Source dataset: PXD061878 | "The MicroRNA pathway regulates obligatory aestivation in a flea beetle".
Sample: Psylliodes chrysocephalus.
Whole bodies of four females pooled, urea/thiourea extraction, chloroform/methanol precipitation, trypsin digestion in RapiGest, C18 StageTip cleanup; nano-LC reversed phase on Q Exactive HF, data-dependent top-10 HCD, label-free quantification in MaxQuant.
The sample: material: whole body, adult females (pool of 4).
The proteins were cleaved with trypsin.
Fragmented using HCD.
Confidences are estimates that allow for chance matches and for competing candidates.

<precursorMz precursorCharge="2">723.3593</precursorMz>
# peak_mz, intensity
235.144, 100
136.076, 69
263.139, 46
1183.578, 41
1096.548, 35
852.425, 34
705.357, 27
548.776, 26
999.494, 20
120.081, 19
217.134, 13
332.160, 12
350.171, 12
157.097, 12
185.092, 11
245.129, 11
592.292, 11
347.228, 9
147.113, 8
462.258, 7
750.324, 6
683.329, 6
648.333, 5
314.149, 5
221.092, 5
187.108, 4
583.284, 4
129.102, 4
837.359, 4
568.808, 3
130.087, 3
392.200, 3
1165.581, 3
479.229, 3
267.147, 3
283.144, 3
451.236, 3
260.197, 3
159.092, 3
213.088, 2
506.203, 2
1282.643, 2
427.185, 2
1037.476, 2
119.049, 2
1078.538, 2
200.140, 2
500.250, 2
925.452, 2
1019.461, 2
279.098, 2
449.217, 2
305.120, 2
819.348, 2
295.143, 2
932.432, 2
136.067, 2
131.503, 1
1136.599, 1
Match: YVSPFFGWDSLK
ID confidence: confident, 99%
Mods: none | Elemental formula: C72H96N14O18 | Error: +0.9 ppm | Share of listed intensity explained: 89% | Order not shown by the fragments: none
What each peak is: 147.113: y1, 260.197: y2, 347.228: y3, 462.258: y4, 648.333: y5, 705.357: y6, 852.425: y7, 999.494: y8, 500.250: y8²⁺, 1096.548: y9, 548.776: y9²⁺, 1183.578: y10, 592.292: y10²⁺, 1282.643: y11, 263.139: b2, 350.171: b3, 129.102: y1-H2O, 130.087: y1-NH3, 1078.538: y9-H2O, 583.284: y10-H2O²⁺, 245.129: b2-H2O, 332.160: b3-H2O, 235.144: a2, 157.097: internal SP-CO, 185.092: internal SP, 187.108: internal VS, 267.147: internal FF-CO, 295.143: internal FF, 392.200: internal PFF, 449.217: internal PFFG, 479.229: internal SPFF, 506.203: internal FGWD, 750.324: internal PFFGWD, 120.081: immonium F, 136.076: immonium Y, 159.092: immonium W